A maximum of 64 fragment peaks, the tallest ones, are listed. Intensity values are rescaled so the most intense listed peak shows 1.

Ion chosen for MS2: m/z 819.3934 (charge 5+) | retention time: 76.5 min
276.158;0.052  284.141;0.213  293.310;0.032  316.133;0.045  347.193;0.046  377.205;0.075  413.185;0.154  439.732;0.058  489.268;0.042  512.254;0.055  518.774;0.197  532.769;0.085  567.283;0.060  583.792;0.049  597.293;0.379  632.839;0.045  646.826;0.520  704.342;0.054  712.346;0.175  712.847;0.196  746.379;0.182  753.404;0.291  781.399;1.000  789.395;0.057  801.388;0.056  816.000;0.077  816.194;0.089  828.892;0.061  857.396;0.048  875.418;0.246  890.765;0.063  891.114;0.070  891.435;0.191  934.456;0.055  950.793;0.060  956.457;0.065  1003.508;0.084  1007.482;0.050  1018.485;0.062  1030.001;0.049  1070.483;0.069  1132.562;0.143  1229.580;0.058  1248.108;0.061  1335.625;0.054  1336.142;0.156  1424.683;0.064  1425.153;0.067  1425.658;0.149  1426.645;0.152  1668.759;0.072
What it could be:
  GTISREHPWEVMPDLYFYRDPEEIEKEEQAAAEK (confidence 0.99)
PTMs: none
Molecular formula: C182H270N46O60S
Calculated mass: 4091.9211 Da
Error: +2.3 ppm
Precursor neutral mass: 4091.931 Da
Fragment ions:
276.158	y(2) +EK
347.193	y(3) +A
489.268	y(5) +AA
746.379	y(7) +EQ
875.418	y(8) +E
1003.508	y(9) +K
1132.562	y(10) +E
1229.580	y(20)^2
1335.625	y(22)^2 +PD
890.765	y(22)^3
934.456	y(23)^3 +M
781.399	b(7)
439.732	b(8)^2 +P
532.769	b(9)^2 +W
597.293	b(10)^2 +E
646.826	b(11)^2 +V
712.346	b(12)^2 +M
956.457	b(16)^2
1030.001	b(17)^2 +F
1424.683	b(23)^2
857.396	y(8)-18
753.404	a(7)
816.000	precursor-17^5
284.141	PW internal
316.133	WE internal
413.185	PWE internal
512.254	PWEV internal
712.847	b(12)^2 isotope
816.194	precursor-17^5 isotope

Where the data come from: The sample is from Homo sapiens. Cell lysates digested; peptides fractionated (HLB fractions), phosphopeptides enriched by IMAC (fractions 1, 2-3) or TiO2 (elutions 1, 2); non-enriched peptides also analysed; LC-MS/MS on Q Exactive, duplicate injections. Sample details: material: cultured colon cancer cells; method: Q Exactive LC-MS/MS. The peptides result from digestion with trypsin. Fragmentation technique: HCD.